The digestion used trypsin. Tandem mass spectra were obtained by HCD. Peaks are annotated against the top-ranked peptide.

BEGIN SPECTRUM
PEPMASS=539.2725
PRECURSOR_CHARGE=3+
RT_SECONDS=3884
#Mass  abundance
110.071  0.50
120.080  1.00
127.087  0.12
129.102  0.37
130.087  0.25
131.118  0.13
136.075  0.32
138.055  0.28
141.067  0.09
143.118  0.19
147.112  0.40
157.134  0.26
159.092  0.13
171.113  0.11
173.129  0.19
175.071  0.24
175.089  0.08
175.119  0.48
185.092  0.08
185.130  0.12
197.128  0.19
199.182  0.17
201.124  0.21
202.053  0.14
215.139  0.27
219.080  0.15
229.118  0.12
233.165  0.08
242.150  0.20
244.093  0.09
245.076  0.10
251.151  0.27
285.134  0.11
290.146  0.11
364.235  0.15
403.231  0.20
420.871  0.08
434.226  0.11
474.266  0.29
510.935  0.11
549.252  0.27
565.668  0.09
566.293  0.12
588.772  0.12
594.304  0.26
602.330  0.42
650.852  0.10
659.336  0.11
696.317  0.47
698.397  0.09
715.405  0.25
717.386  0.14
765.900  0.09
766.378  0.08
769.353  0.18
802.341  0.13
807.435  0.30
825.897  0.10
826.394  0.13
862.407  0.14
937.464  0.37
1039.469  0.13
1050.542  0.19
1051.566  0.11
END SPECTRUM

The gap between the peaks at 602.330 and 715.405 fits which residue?
Delta = 113.075; match: leucine or isoleucine (L/I) (residue mass 113.084).

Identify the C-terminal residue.
Arginine, symbol R.

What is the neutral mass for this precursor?
1614.796 Da; that is (m/z − 1.00728) times 3.

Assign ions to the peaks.
y1 at 175.12, b2 at 242.15, y2 at 290.15, y3 at 403.23, y4 at 474.27, y5 at 602.33, y6 at 715.41, b7 at 802.34

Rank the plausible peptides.
LQGMEQDVLQAIDR
Reliability: 99%
Alternative assignments: n/a